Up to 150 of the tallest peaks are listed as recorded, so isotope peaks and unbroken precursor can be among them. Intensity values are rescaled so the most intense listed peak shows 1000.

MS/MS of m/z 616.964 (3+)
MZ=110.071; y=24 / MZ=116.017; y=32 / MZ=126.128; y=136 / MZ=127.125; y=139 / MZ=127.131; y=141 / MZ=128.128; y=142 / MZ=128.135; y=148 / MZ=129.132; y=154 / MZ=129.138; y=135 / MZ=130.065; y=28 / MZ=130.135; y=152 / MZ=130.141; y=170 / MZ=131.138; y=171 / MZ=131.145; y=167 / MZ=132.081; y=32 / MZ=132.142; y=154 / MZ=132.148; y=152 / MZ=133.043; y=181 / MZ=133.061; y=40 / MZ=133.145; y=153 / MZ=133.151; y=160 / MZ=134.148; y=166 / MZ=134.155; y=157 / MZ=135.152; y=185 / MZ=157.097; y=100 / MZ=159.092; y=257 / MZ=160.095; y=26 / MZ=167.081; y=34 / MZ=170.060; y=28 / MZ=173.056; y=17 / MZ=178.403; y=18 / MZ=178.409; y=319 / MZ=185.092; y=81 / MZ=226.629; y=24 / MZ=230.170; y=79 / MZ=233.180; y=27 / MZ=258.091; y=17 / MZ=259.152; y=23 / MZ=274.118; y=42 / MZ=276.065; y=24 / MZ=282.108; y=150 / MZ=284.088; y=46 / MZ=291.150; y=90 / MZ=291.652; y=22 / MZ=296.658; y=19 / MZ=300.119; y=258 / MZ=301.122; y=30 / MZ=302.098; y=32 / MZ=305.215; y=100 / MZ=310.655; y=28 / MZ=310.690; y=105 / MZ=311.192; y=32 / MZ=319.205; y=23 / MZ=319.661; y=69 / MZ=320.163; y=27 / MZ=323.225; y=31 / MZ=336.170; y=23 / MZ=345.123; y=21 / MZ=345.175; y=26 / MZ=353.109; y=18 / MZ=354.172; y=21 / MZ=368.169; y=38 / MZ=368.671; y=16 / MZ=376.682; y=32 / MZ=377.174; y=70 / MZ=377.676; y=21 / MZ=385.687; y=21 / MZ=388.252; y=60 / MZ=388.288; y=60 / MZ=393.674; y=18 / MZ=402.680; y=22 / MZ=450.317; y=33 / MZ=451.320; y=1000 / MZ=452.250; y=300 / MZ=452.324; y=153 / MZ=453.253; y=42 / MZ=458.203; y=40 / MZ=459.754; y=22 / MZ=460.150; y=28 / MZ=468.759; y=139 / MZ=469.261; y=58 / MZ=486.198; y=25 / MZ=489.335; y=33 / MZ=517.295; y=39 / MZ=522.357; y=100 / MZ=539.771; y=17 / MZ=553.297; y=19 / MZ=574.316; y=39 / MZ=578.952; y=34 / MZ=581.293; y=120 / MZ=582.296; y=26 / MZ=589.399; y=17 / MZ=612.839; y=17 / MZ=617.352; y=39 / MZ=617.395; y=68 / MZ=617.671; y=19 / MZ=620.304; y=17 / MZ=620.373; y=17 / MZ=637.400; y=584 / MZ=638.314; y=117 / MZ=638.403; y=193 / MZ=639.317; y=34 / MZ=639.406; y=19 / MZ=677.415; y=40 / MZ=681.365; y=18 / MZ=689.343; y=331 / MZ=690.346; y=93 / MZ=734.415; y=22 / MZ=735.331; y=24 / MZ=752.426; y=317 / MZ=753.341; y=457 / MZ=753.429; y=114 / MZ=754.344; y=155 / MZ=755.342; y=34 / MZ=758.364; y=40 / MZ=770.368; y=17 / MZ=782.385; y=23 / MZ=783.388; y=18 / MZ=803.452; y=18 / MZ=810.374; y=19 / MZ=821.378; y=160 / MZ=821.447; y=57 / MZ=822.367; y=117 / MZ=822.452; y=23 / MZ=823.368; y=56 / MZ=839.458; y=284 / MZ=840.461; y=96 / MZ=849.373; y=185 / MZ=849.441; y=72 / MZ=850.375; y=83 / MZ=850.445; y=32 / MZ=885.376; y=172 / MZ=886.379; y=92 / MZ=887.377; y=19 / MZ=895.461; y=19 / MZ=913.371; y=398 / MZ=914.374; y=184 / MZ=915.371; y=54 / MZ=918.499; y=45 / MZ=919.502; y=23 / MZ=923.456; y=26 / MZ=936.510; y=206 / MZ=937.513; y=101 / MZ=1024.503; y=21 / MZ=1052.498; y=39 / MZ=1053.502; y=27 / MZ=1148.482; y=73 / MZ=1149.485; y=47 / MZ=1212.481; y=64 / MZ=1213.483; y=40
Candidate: (tmtpro)-M(ox)EGDC(cam)PSDWK(tmtpro)
Est. probability: 0.99
Modifications: a TMTpro tag on the N-terminus, oxidation on M1, carbamidomethylation on C5 and a TMTpro tag on K10
Formula: C66[13C]14H123N15[15N]4O26S2
Matched intensity: 81%
Bonds covered: 9 of 9
From protein: Transferrin receptor protein 1 (TFRC, P02786)
Protein positions: 349-358
Species: Homo sapiens
Observed mass: 1847.870 Da
Peak labels: 451.320 y1+, 637.400 y2+, 753.341 b4+, 913.371 b5+, 689.343 b4-CH4SO+, 752.426 y3+, 452.250 b1+, 839.458 y4+, 300.119 PSD internal, 159.092 immonium W, 936.510 y5+, 638.403 y2+ 13C, 135.152 tag reporter, 849.373 b5-CH4SO+, 914.374 b5+ 13C, 133.043 immonium C(cam), 885.376 a5+, 131.138 tag reporter, 130.141 tag reporter, 131.145 tag reporter, 134.148 tag reporter, 133.151 tag reporter, 134.155 tag reporter, 754.344 b4+ 13C, 132.142 tag reporter, 129.132 tag reporter, 452.324 y1+ 13C, 133.145 tag reporter, 132.148 tag reporter, 130.135 tag reporter, 282.108 PSD-H2O internal, 128.135 tag reporter, 128.128 tag reporter, 127.131 tag reporter, 127.125 tag reporter, 468.759 y5++, 126.128 tag reporter, 129.138 tag reporter, 581.293 b2+, 638.314 b3+, 753.429 y3+ 13C, 310.690 y2-NH3++, 937.513 y5+ 13C, 157.097 PS-CO internal, 305.215 tag ion, 840.461 y4+ 13C, 690.346 b4-CH4SO+ 13C, 886.379 a5+ 13C, 850.375 b5-CH4SO+ 13C, 185.092 PS internal, 1148.482 b8-CH4SO+, 1212.481 b8+, 469.261 y5++ 13C, 821.447 y4-H2O+, 915.371 b5+ 13C2, 1149.485 b8-CH4SO+ 13C, 284.088 EGD-H2O internal, 918.499 y5-H2O+, 453.253 b1+ 13C, 1213.483 b8+ 13C, 574.316 b3-CH4SO+, 517.295 b2-CH4SO+, 639.317 b3+ 13C, 755.342 b4+ 13C2, 167.081 PS-H2O internal, 302.098 EGD internal, 311.192 y2-NH3++ 13C, 301.122 PSD internal 13C, 460.150 DC(cam)PS internal, 582.296 b2+ 13C, 160.095 immonium W 13C, 486.198 PSDW internal, 276.065 DC(cam) internal, 735.331 b4-H2O+, 319.205 y2++, 822.452 y4-H2O+ 13C, 919.502 y5-H2O+ 13C, 459.754 y5-H2O++, 734.415 y3-H2O+, 345.123 C(cam)PS internal, 639.406 y2+ 13C2, 553.297 a2+, 887.377 a5+ 13C2, 173.056 GD internal, 620.373 y2-NH3+, 620.304 b3-H2O+, 539.771 y6-H2O++, 258.091 C(cam)P internal

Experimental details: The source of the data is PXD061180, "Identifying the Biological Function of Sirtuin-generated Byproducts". The sample originates from Homo sapiens. Conditions of this sample: strain: HCT116; material: cell lysate; extract: soluble fraction after 48-58 °C heat gradient; multiplexed treatments: water control, O-acetyl-ADP-ribose, ADP-ribose, nicotinamide, NAD, AMP (1 mM each). Protease used: trypsin. Acquisition: HCD on Orbitrap Fusion Lumos.